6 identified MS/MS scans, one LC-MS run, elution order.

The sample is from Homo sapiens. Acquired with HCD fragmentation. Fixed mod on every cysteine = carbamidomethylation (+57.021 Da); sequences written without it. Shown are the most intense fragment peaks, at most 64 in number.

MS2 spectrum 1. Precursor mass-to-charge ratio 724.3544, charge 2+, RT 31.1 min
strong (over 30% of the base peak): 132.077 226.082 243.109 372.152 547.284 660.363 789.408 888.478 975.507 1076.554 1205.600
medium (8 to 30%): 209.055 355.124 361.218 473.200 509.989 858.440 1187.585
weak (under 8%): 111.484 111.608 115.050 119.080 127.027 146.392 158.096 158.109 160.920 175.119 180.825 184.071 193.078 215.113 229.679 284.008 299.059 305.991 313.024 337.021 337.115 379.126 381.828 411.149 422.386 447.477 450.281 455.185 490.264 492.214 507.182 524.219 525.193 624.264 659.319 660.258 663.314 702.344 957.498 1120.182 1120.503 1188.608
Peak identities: y(1) at 175.119, y(3) at 361.218, y(4) at 490.264, y(5) at 547.284, y(6) at 660.363, y(7) at 789.408, y(8) at 888.478, y(9) at 975.507, y(10) at 1076.554, y(11) at 1205.600, b(2) at 243.109, b(3) at 372.152, b(4) at 473.200, y(9)-H2O at 957.498, y(11)-H2O at 1187.585, b(2)-NH3 at 226.082, b(3)-NH3 at 355.124, b(4)-H2O at 455.185, a(2) at 215.113
Proposed peptide: NQETSVEIGESVR (confidence 99%)
PTMs: none
Chemical formula: C58H98N18O25
Precursor mass error: -0.6 ppm
Stretches of unproven order: N1-Q2, S11-V12

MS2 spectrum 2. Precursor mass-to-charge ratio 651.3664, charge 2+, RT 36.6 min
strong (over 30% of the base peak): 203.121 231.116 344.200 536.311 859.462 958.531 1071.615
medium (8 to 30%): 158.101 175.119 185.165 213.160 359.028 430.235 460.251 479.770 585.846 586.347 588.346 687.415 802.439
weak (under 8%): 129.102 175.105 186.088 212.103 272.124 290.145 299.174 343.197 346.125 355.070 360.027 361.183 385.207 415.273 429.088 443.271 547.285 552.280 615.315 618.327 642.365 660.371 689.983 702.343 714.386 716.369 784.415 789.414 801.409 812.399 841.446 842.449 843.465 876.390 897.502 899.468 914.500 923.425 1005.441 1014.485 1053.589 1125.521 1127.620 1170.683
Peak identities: y(4) at 460.251, y(5) at 588.346, y(6) at 687.415, y(7) at 802.439, y(8) at 859.462, y(8)^2 at 430.235, y(9) at 958.531, y(9)^2 at 479.770, y(10) at 1071.615, y(10)^2 at 536.311, y(11) at 1170.683, y(11)^2 at 585.846, b(2) at 231.116, b(3) at 344.200, b(4) at 443.271, b(6) at 615.315, b(7) at 714.386, y(8)-H2O at 841.446, a(2) at 203.121, a(4) at 415.273, prec-H2O^2 at 642.365, int. VL-CO at 185.165, int. VL at 213.160, int. VGD at 272.124, int. DVK at 343.197, int. LVGD at 385.207, y(11)^2 isotope at 586.347
Proposed peptide: MVLVGDVKDRVA (confidence 99%)
PTMs: none
Chemical formula: C56H100N16O17S
Precursor mass error: +0.7 ppm
Stretches of unproven order: D9-A12

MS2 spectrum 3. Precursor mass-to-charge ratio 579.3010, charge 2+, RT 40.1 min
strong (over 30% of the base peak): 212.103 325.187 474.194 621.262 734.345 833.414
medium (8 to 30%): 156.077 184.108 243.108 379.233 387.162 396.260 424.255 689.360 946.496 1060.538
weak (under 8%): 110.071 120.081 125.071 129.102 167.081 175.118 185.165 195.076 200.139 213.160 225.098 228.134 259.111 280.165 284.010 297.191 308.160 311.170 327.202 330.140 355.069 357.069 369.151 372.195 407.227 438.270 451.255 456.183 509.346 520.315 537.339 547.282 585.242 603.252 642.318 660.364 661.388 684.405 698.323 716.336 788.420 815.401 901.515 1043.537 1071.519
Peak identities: y(1) at 156.077, y(2) at 243.108, y(3) at 330.140, y(4) at 387.162, y(5) at 474.194, y(6) at 621.262, y(7) at 734.345, y(8) at 833.414, y(9) at 946.496, y(10) at 1060.538, b(2) at 212.103, b(3) at 325.187, b(4) at 424.255, b(5) at 537.339, b(6) at 684.405, y(2)-H2O at 225.098, y(4)-H2O at 369.151, y(5)-H2O at 456.183, y(6)-H2O at 603.252, y(7)-H2O at 716.336, y(8)-H2O at 815.401, b(2)-NH3 at 195.076, b(3)-NH3 at 308.160, b(4)-NH3 at 407.227, b(5)-NH3 at 520.315, a(2) at 184.108, a(3) at 297.191, a(4) at 396.260, a(5) at 509.346, int. IV-CO at 185.165, int. NI-CO at 200.139, int. IV at 213.160, int. NI at 228.134, int. NIV at 327.202, imm. H at 110.071, imm. F at 120.081
Proposed peptide: PNIVLFSGSSH (confidence 99%)
PTMs: none
Chemical formula: C52H80N14O16
Precursor mass error: -0.2 ppm
Stretches of unproven order: none

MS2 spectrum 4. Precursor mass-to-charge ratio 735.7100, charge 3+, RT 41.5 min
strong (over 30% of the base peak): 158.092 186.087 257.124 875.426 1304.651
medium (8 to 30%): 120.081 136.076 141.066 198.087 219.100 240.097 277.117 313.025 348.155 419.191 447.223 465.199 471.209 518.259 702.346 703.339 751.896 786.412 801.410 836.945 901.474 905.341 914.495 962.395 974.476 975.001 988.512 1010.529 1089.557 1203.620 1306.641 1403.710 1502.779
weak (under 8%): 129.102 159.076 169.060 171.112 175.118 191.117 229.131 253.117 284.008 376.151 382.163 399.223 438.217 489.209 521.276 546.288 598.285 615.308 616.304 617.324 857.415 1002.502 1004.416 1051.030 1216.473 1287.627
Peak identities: y(4) at 521.276, y(7) at 875.426, y(7)^2 at 438.217, y(8) at 988.512, y(9) at 1089.557, y(11) at 1304.651, y(12) at 1403.710, y(13) at 1502.779, y(13)^2 at 751.896, y(15)^2 at 836.945, y(17)^2 at 975.001, y(18)^2 at 1010.529, b(2) at 186.087, b(3) at 257.124, b(7) at 703.339, b(9) at 901.474, y(1)-H2O at 129.102, y(7)-H2O at 857.415, y(11)-NH3 at 1287.627, b(2)-NH3 at 169.060, b(3)-NH3 at 240.097, a(2) at 158.092, a(3) at 229.131, int. AV at 171.112, int. FE at 277.117, int. AFE at 348.155, int. EAVV at 399.223, int. AAFE at 419.191, int. FEAV at 447.223, int. PQEDK at 598.285, imm. F at 120.081
Proposed peptide: NAAFEAVVVTNTIPQEDKMK (confidence 99%)
PTMs: none
Chemical formula: C96H157N25O32S
Precursor mass error: -3.0 ppm
Stretches of unproven order: N1-A2, F4-E5, A6-V7, T10-N11, P14-E16, D17-K20

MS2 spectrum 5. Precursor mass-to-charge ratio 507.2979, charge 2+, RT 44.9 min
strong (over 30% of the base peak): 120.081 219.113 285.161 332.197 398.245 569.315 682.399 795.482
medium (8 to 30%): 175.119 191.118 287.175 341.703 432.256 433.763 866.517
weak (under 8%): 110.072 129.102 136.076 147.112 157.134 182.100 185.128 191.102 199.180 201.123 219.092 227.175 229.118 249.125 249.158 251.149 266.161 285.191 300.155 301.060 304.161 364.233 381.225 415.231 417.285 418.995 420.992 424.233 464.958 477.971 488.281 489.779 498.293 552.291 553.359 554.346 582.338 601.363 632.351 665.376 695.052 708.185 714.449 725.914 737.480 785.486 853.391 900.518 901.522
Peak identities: y(1) at 175.119, y(2) at 304.161, y(3) at 432.256, y(4) at 569.315, y(4)^2 at 285.161, y(5) at 682.399, y(5)^2 at 341.703, y(6) at 795.482, y(6)^2 at 398.245, y(7) at 866.517, y(7)^2 at 433.763, b(2) at 219.113, b(3) at 332.197, b(5) at 582.338, y(3)-NH3 at 415.231, y(4)-NH3 at 552.291, y(5)-NH3 at 665.376, a(2) at 191.118, a(5) at 554.346, prec-H2O^2 at 498.293, int. AL-CO at 157.134, int. AL at 185.128, int. LI-CO at 199.180, int. LI at 227.175, int. IH at 251.149, int. HK at 266.161, int. LIH at 364.233, imm. H at 110.072, imm. F at 120.081
Proposed peptide: FALIHKER (confidence 99%)
PTMs: none
Chemical formula: C47H76N14O11
Precursor mass error: -0.5 ppm
Stretches of unproven order: none

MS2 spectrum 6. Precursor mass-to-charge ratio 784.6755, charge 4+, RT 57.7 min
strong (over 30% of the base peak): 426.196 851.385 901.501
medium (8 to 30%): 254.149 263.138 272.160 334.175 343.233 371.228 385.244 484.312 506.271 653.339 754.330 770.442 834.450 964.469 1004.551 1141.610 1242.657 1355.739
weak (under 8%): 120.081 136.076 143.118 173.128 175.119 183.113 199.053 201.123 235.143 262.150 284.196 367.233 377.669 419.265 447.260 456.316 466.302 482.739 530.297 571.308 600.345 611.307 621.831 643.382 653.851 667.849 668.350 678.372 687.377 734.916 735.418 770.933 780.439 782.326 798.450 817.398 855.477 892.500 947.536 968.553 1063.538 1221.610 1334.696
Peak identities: y(1) at 175.119, y(2) at 262.150, y(6) at 600.345, y(7) at 687.377, y(8) at 834.450, y(9) at 947.536, y(10) at 1004.551, y(11) at 1141.610, y(11)^2 at 571.308, y(12) at 1242.657, y(12)^2 at 621.831, y(13) at 1355.739, y(13)^2 at 678.372, y(14)^2 at 734.916, y(17)^2 at 901.501, y(17)-H2O^2 at 892.500, int. LSA-H2O at 254.149, int. LSA at 272.160, int. VYA at 334.175, int. LLSA at 385.244, int. VYAI at 447.260, imm. F at 120.081, imm. Y at 136.076, y(14)^2 isotope at 735.418
Proposed peptide: [+42.0106]-HAADKLLSAGATRVYAILTHGIFSGPAISR (confidence 90%)
PTMs: acetylation on the N-terminus
Chemical formula: C141H227N41O40
Precursor mass error: -8.3 ppm
Stretches of unproven order: H1-R13, V14-A16, G25-I28